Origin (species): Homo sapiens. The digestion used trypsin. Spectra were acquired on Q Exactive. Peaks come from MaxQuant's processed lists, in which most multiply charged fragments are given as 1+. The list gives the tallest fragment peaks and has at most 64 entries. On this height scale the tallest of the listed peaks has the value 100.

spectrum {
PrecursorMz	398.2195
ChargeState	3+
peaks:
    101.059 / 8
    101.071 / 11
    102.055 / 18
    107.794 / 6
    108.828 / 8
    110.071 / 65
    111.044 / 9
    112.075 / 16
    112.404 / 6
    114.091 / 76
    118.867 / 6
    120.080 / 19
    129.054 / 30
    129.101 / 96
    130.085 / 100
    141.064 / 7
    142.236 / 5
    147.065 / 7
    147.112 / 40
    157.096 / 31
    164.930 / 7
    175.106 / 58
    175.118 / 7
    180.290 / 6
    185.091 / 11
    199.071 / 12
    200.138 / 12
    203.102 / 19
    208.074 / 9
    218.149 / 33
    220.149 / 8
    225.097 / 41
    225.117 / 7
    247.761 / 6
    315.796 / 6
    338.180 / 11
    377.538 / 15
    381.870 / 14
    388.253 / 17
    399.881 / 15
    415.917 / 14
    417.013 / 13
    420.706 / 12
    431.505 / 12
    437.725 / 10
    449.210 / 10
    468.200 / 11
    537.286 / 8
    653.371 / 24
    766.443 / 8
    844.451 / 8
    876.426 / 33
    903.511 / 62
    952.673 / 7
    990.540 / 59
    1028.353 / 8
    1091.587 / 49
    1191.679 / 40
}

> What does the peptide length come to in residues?
It contains 11 residues.

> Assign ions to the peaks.
101.071: imm(Q) | 110.071: imm(H) | 129.101: y(1)-H2O | 130.085: y(1)-NH3 | 147.112: y(1) | 175.106: a(2) | 185.091: b(2)-H2O | 200.138: y(2)-H2O | 203.102: b(2) | 218.149: y(2) | 225.097: internal-SH | 338.180: internal-SHL | 388.253: y(4) | 653.371: y(6) | 876.426: b(8) | 903.511: y(8) | 990.540: y(9) | 1091.587: y(10)

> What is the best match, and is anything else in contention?
1) TTSHLHQAVAK | high

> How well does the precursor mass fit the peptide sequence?
+0.5 ppm, based on a calculated m/z of 398.2193.